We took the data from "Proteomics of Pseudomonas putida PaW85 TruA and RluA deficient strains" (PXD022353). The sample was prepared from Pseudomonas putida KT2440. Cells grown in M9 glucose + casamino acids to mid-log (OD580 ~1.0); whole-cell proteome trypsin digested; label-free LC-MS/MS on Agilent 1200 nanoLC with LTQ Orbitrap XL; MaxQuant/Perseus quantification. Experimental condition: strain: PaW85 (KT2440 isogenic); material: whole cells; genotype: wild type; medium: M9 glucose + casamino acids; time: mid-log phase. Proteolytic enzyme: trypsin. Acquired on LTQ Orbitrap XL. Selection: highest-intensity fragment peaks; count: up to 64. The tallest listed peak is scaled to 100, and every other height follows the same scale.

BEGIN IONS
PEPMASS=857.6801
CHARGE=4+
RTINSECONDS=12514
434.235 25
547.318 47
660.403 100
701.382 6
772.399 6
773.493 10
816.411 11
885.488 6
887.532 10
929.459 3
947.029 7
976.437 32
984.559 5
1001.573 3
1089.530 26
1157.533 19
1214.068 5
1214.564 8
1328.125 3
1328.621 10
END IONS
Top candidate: MLNKDGILVSASC[Carbamidomethyl]SMHLPEDDLNNILLTSAR [90%]
Modified residues: carbamidomethylation on C13 | Formula: C144H243N41O49S3 | Precursor error: -0.9 ppm | Matched intensity: 73% | Cleavages seen: 11 of 30 | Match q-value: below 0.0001 | Species: Pseudomonas putida | Residues the ladder does not order: M1-I7, S10-L17, P18-D21, T28-R31
Annotated peaks: 434.235 (y4), 547.318 (y5), 660.403 (y6), 772.399 (b7), 773.493 (y7), 885.488 (b8), 887.532 (y8), 929.459 (b17²⁺), 984.559 (b9), 1001.573 (y9), 1157.533 (b21²⁺), 1214.068 (b22²⁺), 1214.564 (b22²⁺ M+1), 1328.125 (b24²⁺)